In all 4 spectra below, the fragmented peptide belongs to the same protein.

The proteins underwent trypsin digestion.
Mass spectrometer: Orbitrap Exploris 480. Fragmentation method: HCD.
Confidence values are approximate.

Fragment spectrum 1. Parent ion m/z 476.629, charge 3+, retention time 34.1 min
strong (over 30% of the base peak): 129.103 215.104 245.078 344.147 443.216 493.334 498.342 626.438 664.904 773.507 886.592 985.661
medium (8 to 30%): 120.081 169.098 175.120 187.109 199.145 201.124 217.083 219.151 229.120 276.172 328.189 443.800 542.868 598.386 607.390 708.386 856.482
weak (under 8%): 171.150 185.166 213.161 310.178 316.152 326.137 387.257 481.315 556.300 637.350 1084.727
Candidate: VDEVVLFKPLLR (high)
Peak annotations: 773.507 [y6] | 886.592 [y7] | 498.342 [y4] | 344.147 [b3] | 245.078 [int(DE)] | 664.904 [y11++] | 626.438 [y5] | 985.661 [y8] | 493.334 [y8++] | 443.216 [b4] | 215.104 [b2] | 187.109 [a2] | 443.800 [y7++] | 542.868 [y9++] | 607.390 [y10++] | 229.120 [int(EV)] | 175.120 [y1] | 201.124 [int(EV-CO)] | 120.081 [immonium F] | 328.189 [int(EVV)] | 217.083 [int(DE-CO)] | 598.386 [y10-H2O++] | 276.172 [int(FK)] | 199.145 [int(VV)] | 185.166 [int(VL-CO)] | 213.161 [int(VL)] | 171.150 [int(VV-CO)] | 387.257 [y6++] | 310.178 [int(EVV-H2O)] | 326.137 [b3-H2O] | 1084.727 [y9] | 316.152 [a3] | 481.315 [y4-NH3]

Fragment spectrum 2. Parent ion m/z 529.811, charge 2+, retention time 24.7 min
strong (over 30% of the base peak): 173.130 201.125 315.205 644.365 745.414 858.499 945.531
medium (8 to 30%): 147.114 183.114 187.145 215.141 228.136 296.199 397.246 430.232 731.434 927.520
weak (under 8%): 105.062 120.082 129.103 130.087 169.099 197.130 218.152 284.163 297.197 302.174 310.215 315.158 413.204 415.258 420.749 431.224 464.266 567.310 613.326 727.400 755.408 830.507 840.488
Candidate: ISLTLTDPAK (high)
Peak annotations: 945.531 [y9] | 745.414 [y7] | 315.205 [y3] | 858.499 [y8] | 644.365 [y6] | 201.125 [b2] | 173.130 [a2] | 296.199 [b3-H2O] | 215.141 [int(LT)] | 927.520 [y9-H2O] | 430.232 [y4] | 187.145 [int(LT-CO)] | 183.114 [b2-H2O] | 147.114 [y1] | 397.246 [b4-H2O] | 284.163 [int(SLT-H2O)] | 129.103 [y1-H2O] | 302.174 [int(SLT)] | 415.258 [b4] | 218.152 [y2] | 464.266 [y9-H2O++] | 840.488 [y8-H2O] | 727.400 [y7-H2O] | 197.130 [int(LT-H2O)] | 413.204 [y4-NH3] | 169.099 [int(PA)] | 420.749 [y8-H2O++] | 130.087 [y1-NH3]

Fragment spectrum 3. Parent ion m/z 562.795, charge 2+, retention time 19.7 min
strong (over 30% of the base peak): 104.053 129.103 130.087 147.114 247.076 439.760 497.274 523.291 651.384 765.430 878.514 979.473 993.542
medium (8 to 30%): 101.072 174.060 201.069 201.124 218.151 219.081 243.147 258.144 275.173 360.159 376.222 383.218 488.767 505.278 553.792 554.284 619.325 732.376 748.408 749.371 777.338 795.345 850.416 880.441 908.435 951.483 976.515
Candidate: MDLNKFTQK (high)
Peak annotations: 104.053 [immonium M] | 247.076 [b2] | 765.430 [y6] | 993.542 [y8] | 147.114 [y1] | 129.103 [y1-H2O] | 439.760 [y7++] | 497.274 [y8++] | 878.514 [y7] | 523.291 [y4] | 130.087 [y1-NH3] | 651.384 [y5] | 219.081 [a2] | 554.284 [precursor-NH3++] | 376.222 [y3] | 749.371 [b6] | 258.144 [y2-NH3] | 976.515 [y8-NH3] | 748.408 [y6-NH3] | 850.416 [b7] | 275.173 [y2] | 360.159 [b3] | 553.792 [precursor-H2O++] | 383.218 [y6++] | 243.147 [int(NK)] | 505.278 [y4-H2O] | 101.072 [immonium Q]

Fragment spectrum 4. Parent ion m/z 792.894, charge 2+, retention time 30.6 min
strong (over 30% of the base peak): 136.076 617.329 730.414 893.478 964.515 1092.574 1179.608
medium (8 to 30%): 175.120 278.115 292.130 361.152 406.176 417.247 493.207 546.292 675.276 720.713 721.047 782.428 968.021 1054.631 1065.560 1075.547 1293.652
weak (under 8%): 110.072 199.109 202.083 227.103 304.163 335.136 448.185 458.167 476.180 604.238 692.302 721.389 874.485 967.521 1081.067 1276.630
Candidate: AGYNSQAYLAELER (high)
Peak annotations: 964.515 [y8] | 893.478 [y7] | 136.076 [immonium Y] | 1179.608 [y10] | 730.414 [y6] | 617.329 [y5] | 1092.574 [y9] | 1293.652 [y11] | 546.292 [y4] | 175.120 [y1] | 417.247 [y3] | 278.115 [int(YN)] | 292.130 [b3] | 1075.547 [y9-NH3] | 406.176 [b4] | 493.207 [b5] | 675.276 [b7-NH3] | 304.163 [y2] | 1276.630 [y11-NH3] | 476.180 [b5-NH3] | 604.238 [b6-NH3] | 202.083 [int(NS)] | 335.136 [int(GYN)] | 692.302 [b7]

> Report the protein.
Chaperone protein ClpB (clpB, A0A4P6HKD8, Solidesulfovibrio carbinolicus).

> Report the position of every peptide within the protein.
MDLNKFTQK (1-9), AGYNSQAYLAELER (53-66), VDEVVLFKPLLR (767-778), ISLTLTDPAK (801-810).

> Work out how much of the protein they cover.
45 of the 866 residues, or 5%.